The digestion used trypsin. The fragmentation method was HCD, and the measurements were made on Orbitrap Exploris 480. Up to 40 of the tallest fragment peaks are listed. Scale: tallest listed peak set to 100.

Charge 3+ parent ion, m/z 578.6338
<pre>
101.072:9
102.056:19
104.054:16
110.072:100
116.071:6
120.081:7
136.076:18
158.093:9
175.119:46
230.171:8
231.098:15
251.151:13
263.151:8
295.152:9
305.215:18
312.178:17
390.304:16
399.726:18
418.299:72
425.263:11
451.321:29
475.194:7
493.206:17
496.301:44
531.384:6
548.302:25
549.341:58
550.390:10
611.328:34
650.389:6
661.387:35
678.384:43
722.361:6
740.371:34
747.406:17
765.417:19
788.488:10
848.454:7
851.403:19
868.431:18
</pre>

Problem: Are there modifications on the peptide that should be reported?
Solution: Yes: a TMTpro tag on the N-terminus.

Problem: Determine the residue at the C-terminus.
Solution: Arginine, R.

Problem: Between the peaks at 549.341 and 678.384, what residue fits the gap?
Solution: Observed difference: 129.043. Matching residue: glutamate (E). Residue mass: 129.043.

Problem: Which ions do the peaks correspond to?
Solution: y1 at 175.119; y2 at 312.178; y3 at 425.263; y4 at 496.301; y5 at 611.328; y6 at 740.371; y7 at 868.431; b1 at 418.299; b2 at 549.341; b3 at 678.384; b4 at 765.417; y1-NH3 at 158.093; y2-NH3 at 295.152; y6-H2O at 722.361; y7-NH3 at 851.403; b4-H2O at 747.406; b5-H2O at 848.454; a1 at 390.304; a3 at 650.389; internal LH at 251.151; imm(Q) at 101.072; imm(E) at 102.056; imm(M) at 104.054; imm(H) at 110.072; whole tag at 305.215

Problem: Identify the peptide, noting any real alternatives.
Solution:
1) [+304.2071]-IMESTQEDALHR (confident)

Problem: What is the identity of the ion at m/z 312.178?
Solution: The peak at m/z 312.178 is assigned to y2, which represents the last 2 residues (HR), charge 1+.

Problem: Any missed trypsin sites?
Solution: None present.

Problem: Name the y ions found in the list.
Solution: y1, y2, y3, y4, y5, y6 and y7.